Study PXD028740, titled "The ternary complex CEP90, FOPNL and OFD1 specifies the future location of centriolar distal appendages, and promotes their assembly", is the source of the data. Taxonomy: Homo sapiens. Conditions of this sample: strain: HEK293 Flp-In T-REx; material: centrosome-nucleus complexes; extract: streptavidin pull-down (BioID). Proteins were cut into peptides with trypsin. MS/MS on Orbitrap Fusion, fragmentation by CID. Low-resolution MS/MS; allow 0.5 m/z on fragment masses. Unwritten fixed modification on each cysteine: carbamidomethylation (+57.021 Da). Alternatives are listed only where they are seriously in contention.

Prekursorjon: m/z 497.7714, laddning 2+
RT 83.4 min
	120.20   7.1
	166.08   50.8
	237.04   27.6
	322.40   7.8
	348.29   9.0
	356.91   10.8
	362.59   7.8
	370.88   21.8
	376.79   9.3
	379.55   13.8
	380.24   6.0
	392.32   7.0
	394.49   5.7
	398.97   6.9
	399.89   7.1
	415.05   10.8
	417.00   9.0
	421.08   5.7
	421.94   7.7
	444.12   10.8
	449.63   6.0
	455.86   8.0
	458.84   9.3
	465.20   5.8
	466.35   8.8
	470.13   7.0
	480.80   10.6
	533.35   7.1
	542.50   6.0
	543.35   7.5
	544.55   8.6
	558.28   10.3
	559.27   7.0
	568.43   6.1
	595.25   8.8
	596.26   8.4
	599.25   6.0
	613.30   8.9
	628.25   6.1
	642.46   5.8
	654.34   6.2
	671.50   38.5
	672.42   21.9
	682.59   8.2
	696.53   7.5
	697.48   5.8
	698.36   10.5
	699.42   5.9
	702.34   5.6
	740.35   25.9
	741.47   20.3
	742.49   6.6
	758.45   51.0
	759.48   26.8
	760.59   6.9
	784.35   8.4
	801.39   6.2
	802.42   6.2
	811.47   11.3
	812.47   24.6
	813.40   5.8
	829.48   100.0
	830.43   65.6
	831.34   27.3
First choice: KPAFNLSAF [very strong]
Theoretical neutral mass: 993.5284 Da
Precursor mass error: -0.1 ppm
Matched intensity: 57%
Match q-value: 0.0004
From protein: Nuclear pore complex protein Nup153 (NUP153, P49790)
Species: Homo sapiens
Neutral mass: 993.528 Da
Specificity: one end was not made by the enzyme
Stretches of unproven order: K1-A3
Fragment ions:
	120.20   7.1 <imm(F)>
	166.08   50.8 <y1+>
	237.04   27.6 <y2+>
	322.40   7.8 <?>
	348.29   9.0 <?>
	356.91   10.8 <?>
	362.59   7.8 <?>
	370.88   21.8 <?>
	376.79   9.3 <?>
	379.55   13.8 <?>
	380.24   6.0 <?>
	392.32   7.0 <?>
	394.49   5.7 <?>
	398.97   6.9 <?>
	399.89   7.1 <?>
	415.05   10.8 <?>
	417.00   9.0 <?>
	421.08   5.7 <?>
	421.94   7.7 <?>
	444.12   10.8 <b4+>
	449.63   6.0 <?>
	455.86   8.0 <?>
	458.84   9.3 <?>
	465.20   5.8 <?>
	466.35   8.8 <?>
	470.13   7.0 <?>
	480.80   10.6 <?>
	533.35   7.1 <y5-H2O+>
	542.50   6.0 <?>
	543.35   7.5 <?>
	544.55   8.6 <?>
	558.28   10.3 <b5+>
	559.27   7.0 <?>
	568.43   6.1 <?>
	595.25   8.8 <?>
	596.26   8.4 <?>
	599.25   6.0 <?>
	613.30   8.9 <?>
	628.25   6.1 <?>
	642.46   5.8 <?>
	654.34   6.2 <b6-NH3+>
	671.50   38.5 <b6+>
	672.42   21.9 <b6+ 13C>
	682.59   8.2 <?>
	696.53   7.5 <?>
	697.48   5.8 <?>
	698.36   10.5 <y6+>
	699.42   5.9 <y6+ 13C>
	702.34   5.6 <?>
	740.35   25.9 <b7-H2O+>
	741.47   20.3 <?>
	742.49   6.6 <?>
	758.45   51.0 <b7+>
	759.48   26.8 <b7+ 13C>
	760.59   6.9 <?>
	784.35   8.4 <?>
	801.39   6.2 <?>
	802.42   6.2 <?>
	811.47   11.3 <b8-H2O+>
	812.47   24.6 <b8-NH3+>
	813.40   5.8 <b8-NH3+ 13C>
	829.48   100.0 <b8+>
	830.43   65.6 <b8+ 13C>
	831.34   27.3 <?>